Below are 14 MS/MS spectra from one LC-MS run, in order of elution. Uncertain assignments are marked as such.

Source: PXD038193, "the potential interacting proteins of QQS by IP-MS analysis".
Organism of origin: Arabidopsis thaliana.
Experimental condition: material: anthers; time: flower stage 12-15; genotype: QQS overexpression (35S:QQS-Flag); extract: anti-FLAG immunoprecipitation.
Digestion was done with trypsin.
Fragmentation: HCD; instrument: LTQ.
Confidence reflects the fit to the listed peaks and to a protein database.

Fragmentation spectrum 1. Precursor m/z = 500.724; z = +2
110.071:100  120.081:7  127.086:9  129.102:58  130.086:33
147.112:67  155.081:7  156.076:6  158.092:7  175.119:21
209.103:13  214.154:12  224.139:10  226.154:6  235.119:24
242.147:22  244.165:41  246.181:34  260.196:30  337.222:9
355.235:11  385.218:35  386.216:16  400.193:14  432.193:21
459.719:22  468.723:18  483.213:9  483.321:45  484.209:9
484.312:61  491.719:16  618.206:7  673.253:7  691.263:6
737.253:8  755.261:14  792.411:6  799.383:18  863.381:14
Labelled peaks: y1 +K (147.11), y2 +V (246.18), y7 (863.38), y7²⁺ (432.19), b2 +HP (235.12), b6 (755.26), y1-H2O (129.10), y1-NH3 (130.09), y7-CH4SO (799.38), y7-CH4SO²⁺ (400.19), b6-CH4SO (691.26), b6-H2O (737.25), p-CH4SO²⁺ (468.72), p-H2O²⁺ (491.72), internal PM(+15.99)EDE (618.21), Imm-H (110.07)
Top candidate: HPM(+15.99)EDEVK
Estimated confidence: almost certain, 99%
Other contenders: none close
Monoisotopic mass: 999.4331 Da
Residues whose order the peaks leave open: M3-E6

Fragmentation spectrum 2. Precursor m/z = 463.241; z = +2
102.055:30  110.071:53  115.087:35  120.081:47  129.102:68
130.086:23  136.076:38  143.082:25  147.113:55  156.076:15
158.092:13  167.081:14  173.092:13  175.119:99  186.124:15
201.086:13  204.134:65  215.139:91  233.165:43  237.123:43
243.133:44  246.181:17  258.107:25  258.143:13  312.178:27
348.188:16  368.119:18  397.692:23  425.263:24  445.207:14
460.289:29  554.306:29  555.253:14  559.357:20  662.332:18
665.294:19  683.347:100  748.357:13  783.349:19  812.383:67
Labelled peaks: y1 +R (175.12), y2 +H (312.18), y3 +I (425.26), y4 +E (554.31), y5 +E (683.35), y6 +E (812.38), b2 +LE (243.13), y1-NH3 (158.09), y6-H2O²⁺ (397.69), a2 (215.14), Imm-E (102.06), Imm-H (110.07)
Top candidate: LEEEIHR
Estimated confidence: almost certain, 99%
Other contenders: none close
Monoisotopic mass: 924.4665 Da
Residues whose order the peaks leave open: none

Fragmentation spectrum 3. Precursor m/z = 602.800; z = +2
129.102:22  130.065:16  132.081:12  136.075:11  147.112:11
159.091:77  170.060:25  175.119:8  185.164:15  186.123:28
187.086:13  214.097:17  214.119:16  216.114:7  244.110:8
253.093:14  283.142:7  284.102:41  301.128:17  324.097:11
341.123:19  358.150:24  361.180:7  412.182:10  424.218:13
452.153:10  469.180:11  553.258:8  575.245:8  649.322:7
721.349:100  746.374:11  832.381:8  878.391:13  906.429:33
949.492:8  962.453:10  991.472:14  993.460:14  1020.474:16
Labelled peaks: y1 +R (175.12), y7 (649.32), y9 +ND (878.39), y10 +L (991.47), b2 +NV (214.12), b4-NH3 (424.22), a2 (186.12)
Top candidate: NVLNDAAASSSR
Estimated confidence: highly likely, 90%
Other contenders: none close
Monoisotopic mass: 1203.5844 Da
Residues whose order the peaks leave open: N1-V2, N4-D5, A6-S11

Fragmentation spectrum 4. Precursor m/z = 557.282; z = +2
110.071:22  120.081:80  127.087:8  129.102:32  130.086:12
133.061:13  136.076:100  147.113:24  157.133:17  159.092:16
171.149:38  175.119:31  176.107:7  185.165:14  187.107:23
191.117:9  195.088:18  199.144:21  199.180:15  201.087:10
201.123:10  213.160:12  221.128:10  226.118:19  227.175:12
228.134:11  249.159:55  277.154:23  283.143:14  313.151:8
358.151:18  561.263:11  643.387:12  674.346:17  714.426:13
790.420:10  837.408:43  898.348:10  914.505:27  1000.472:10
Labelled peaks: y1 +R (175.12), y4 +EQE (561.26), y5 +L (674.35), y6 +Y (837.41), y7 +Y (1000.47), b2 +IY (277.15), a2 (249.16), Imm-Y (136.08)
Top candidate: IYYLEQER
Estimated confidence: almost certain, 99%
Other contenders: none close
Monoisotopic mass: 1112.5502 Da
Residues whose order the peaks leave open: E5-E7

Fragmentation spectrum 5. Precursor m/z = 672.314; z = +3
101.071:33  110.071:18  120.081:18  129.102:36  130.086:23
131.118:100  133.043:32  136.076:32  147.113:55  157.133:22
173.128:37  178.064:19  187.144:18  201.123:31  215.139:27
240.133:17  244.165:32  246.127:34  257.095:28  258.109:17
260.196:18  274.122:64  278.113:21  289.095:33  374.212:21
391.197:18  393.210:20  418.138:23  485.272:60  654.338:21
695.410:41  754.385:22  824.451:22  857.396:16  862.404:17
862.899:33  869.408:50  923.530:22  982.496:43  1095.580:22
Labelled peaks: y1 +K (147.11), y2 +I (260.20), y6 (754.39), y7 +D (869.41), y8 +I (982.50), y9 +L (1095.58), b2 +LC(+57.02) (274.12), y1-H2O (129.10), y1-NH3 (130.09), y4-H2O (485.27), y11-NH3²⁺ (654.34), y14-H2O²⁺ (862.40), y14-NH3²⁺ (862.90), a2 (246.13), internal C(+57.02)QE (418.14), Imm-Q (101.07), Imm-H (110.07), Imm-C(cam) (133.04)
Top candidate: LC(+57.02)QEC(+57.02)QTLIDNHDQIK
Estimated confidence: highly likely, 90%
Other contenders: none close
Monoisotopic mass: 2013.9248 Da
Residues whose order the peaks leave open: L1-C2, Q3-T7, N11-Q14

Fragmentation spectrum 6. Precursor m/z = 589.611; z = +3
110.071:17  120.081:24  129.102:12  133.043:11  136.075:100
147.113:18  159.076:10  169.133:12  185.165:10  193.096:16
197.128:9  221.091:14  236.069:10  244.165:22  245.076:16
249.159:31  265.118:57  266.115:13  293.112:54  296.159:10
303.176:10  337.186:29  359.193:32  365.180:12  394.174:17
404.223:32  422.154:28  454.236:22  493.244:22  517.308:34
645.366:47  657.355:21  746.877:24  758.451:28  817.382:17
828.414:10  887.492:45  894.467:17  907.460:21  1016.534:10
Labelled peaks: y1 +K (147.11), y3 +SC(+57.02) (394.17), y4 +V (493.24), y1-H2O (129.10), b2-H2O (197.13), Imm-H (110.07), Imm-F (120.08), Imm-C(cam) (133.04)
Top candidate: TLHEAFSGC(+57.02)GTIVSC(+57.02)K
Estimated confidence: about even, 60%
Other contenders: something unlisted (about even, 40%)
Likely interfering peptide: YEELQITAGR (2+, m/z 590.30): b2 (293.11), y3 (303.18), y4 (404.22), b3 (422.15), y5 (517.31), y6 (645.37), y7 (758.45), y8 (887.49), y9 (1016.53)

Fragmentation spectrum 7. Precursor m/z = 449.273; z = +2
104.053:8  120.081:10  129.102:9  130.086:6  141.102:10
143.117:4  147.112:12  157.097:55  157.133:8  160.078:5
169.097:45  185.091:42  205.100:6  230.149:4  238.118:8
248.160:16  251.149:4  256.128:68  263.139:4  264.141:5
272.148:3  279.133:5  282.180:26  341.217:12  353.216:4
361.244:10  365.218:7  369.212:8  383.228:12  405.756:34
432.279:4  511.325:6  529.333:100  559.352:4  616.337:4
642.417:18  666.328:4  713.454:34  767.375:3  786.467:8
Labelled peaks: y1 +K (147.11), y2 +T (248.16), y3 +L (361.24), y4 +A (432.28), y5 +P (529.33), y6 +I (642.42), y7 +A (713.45), y8²⁺ +P (405.76), b2 +SP (185.09), b3 +A (256.13), b4 +I (369.21), y1-H2O (129.10), y1-NH3 (130.09), y2-H2O (230.15), y5-H2O (511.33), b3-H2O (238.12), a2 (157.10), a4 (341.22), internal PA-CO (141.10), internal PA (169.10), internal PAI (282.18), internal AIPA (353.22), internal PALT (383.23)
Top candidate: SPAIPALTK
Estimated confidence: almost certain, 99%
Other contenders: none close
Monoisotopic mass: 896.5331 Da
Residues whose order the peaks leave open: none

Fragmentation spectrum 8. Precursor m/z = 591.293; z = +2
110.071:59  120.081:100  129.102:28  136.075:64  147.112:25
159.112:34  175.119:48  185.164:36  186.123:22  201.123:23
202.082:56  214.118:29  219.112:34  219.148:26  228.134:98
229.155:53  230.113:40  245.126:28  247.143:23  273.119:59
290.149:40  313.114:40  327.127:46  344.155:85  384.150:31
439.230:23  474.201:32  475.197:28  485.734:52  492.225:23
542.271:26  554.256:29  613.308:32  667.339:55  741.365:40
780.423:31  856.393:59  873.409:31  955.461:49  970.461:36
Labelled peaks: y1 +R (175.12), y3 +YT (439.23), y4 +D (554.26), y5 +L (667.34), y6 +L (780.42), b3-H2O (313.11), b4-H2O (384.15), Imm-Y (136.08)
Top candidate: ESNALLDYTR
Estimated confidence: almost certain, 99%
Other contenders: none close
Monoisotopic mass: 1180.5724 Da
Residues whose order the peaks leave open: E1-A4, Y8-T9

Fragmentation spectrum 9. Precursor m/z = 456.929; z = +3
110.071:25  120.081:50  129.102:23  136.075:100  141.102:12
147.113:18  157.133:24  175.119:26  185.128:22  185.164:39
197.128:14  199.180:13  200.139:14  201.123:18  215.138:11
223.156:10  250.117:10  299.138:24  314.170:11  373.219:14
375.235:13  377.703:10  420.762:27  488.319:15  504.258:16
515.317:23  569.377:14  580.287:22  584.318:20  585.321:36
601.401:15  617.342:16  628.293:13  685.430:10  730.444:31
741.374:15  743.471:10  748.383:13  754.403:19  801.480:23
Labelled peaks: y1 +K (147.11), y5 (515.32), b6 (628.29), b7 +I (741.37), y1-H2O (129.10), y2-H2O (200.14), y2-NH3 (201.12)
Top candidate: SGKPEEILPSLAK
Estimated confidence: highly likely, 90%
Other contenders: none close
Monoisotopic mass: 1367.7660 Da
Residues whose order the peaks leave open: S1-E6, P9-A12
Likely interfering peptide: LVNYQHLMPTR (3+, m/z 457.91): y1 (175.12), y3 (373.22), y4 (504.26), y5 (617.34), y6 (754.40)

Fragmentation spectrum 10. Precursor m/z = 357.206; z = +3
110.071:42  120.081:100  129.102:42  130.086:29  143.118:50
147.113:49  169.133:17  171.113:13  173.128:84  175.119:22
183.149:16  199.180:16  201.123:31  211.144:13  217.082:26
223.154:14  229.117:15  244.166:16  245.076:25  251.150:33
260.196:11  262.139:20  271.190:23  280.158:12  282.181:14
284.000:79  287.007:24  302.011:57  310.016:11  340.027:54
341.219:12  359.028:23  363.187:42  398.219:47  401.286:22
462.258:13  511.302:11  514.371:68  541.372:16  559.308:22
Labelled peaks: y1 +K (147.11), y2 +D (262.14), y3 +T (363.19), y4 +V (462.26), y5 +P (559.31), y5²⁺ (280.16), b3 +FLH (398.22), b4 +L (511.30), y1-H2O (129.10), y1-NH3 (130.09), Imm-H (110.07), Imm-F (120.08)
Top candidate: FLHLPVTDK
Estimated confidence: almost certain, 99%
Other contenders: none close
Monoisotopic mass: 1068.5968 Da
Residues whose order the peaks leave open: F1-H3

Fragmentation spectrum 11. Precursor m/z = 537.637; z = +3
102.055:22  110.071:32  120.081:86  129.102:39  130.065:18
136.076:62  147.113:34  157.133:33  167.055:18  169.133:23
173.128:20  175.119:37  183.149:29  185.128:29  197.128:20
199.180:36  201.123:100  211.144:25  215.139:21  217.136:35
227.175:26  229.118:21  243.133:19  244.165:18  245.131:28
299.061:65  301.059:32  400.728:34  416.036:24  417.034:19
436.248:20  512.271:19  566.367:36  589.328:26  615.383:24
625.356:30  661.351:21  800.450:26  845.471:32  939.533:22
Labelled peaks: y1 +K (147.11), y7 (800.45), y7²⁺ (400.73), b2 +IP (211.14), b6 (625.36), y1-H2O (129.10), a2 (183.15), Imm-E (102.06)
Top candidate: IPVSEVVSPDNTLLK
Estimated confidence: highly likely, 90%
Other contenders: none close
Monoisotopic mass: 1609.8927 Da
Residues whose order the peaks leave open: I1-P2, V3-V6, V7-S8, P9-L14

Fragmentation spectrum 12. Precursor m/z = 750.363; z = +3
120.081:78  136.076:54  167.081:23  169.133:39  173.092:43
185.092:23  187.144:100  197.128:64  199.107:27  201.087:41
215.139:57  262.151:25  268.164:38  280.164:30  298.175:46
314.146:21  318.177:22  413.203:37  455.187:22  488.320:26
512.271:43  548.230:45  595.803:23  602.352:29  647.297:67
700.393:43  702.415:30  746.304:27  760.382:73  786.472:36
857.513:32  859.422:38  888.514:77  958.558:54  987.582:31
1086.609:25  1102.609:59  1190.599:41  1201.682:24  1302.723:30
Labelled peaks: y3 +NGK (318.18), y5 +DD (548.23), y6 +V (647.30), y7 +I (760.38), y11 (1190.60), y11²⁺ (595.80), b2 +AE (201.09), a2 (173.09), internal PGAND (455.19), Imm-F (120.08), Imm-Y (136.08)
Top candidate: AEPGANDQYLPSFVIVDDNGK
Estimated confidence: highly likely, 90%
Other contenders: none close
Monoisotopic mass: 2248.0648 Da
Residues whose order the peaks leave open: A1-E2, P3-L10, P11-V14, N19-K21
Likely interfering peptide: VPTVDVSVVDLTVR (2+, m/z 749.93): b2 (197.13), b3 (298.18), y4 (488.32), b5 (512.27), y6 (702.42), y8 (888.51), y9 (987.58), y10 (1102.61), y11 (1201.68), y12 (1302.72)

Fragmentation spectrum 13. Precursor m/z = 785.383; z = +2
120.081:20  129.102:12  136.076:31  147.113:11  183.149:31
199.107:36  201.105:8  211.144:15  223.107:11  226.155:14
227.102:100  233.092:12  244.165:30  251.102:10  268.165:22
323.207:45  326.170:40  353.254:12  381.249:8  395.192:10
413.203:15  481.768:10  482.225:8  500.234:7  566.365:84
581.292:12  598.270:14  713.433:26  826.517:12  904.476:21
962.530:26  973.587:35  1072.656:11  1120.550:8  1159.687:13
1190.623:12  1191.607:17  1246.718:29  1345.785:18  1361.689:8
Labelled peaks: y8 (962.53), y8²⁺ (481.77), y10 +PM (1190.62), b2 +YS (251.10), b2-H2O (233.09), a2 (223.11), Imm-F (120.08), Imm-Y (136.08)
Top candidate: YSEPMPLSTELFR
Estimated confidence: highly likely, 90%
Other contenders: none close
Monoisotopic mass: 1568.7545 Da
Residues whose order the peaks leave open: Y1-S2, P4-M5, P6-R13

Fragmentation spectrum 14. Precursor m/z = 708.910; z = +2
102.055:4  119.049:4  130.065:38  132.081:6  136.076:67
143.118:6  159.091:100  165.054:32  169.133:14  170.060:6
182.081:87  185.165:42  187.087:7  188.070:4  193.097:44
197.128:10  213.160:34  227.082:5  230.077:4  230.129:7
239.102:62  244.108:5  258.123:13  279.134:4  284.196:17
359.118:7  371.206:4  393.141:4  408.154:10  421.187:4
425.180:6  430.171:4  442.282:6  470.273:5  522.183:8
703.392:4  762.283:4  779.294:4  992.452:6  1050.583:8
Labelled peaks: y6 (703.39), y9 +YAI (1050.58), a2 (143.12), Imm-E (102.06), Imm-Y (136.08)
Top candidate: GIPVYAISQVLEK
Estimated confidence: about even, 60%
Other contenders: something unlisted (about even, 40%)